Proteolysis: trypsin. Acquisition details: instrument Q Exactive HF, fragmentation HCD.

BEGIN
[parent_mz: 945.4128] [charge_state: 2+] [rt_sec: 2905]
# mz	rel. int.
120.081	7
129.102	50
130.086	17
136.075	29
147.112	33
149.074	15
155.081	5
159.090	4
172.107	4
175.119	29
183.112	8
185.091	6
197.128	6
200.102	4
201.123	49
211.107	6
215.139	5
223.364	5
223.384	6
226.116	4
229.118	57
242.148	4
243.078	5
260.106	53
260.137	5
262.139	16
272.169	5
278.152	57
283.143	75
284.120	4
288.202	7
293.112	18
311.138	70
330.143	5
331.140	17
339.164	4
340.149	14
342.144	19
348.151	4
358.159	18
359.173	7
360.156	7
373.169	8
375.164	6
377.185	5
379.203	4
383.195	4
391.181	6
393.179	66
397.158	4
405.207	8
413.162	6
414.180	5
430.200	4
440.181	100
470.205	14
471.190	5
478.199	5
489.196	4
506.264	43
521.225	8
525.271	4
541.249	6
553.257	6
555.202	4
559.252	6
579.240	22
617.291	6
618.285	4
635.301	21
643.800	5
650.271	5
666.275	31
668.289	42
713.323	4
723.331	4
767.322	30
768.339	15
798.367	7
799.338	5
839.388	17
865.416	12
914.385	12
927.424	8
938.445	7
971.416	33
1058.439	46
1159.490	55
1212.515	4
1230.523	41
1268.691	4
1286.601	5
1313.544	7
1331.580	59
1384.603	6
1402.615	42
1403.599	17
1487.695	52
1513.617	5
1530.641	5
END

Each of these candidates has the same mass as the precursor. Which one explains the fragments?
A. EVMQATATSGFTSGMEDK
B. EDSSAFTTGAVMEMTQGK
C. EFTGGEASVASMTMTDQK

A
Count of matched b and y ions: 16 for A, 1 for B and 3 for C.

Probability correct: 0.99
Annotated peaks:
393.179: int(TSGF)
1331.580: y13
229.118: b2
1159.490: y11
129.102: y1-H2O
201.123: a2
1058.439: y10
1402.615: y14
1230.523: y12
147.112: y1
971.416: y9
666.275: y6
767.322: y7
579.240: y5
342.144: b3-H2O
331.140: int(MQA)
130.086: y1-NH3
262.139: y2
470.205: b4-H2O
914.385: y8
373.169: y3-H2O
359.173: int(VMQ)
1313.544: y13-H2O
120.081: imm. F
360.156: b3
211.107: b2-H2O
559.252: b5
541.249: b5-H2O
1384.603: y14-H2O
391.181: y3
471.190: b4-NH3
713.323: b7-H2O
1212.515: y12-H2O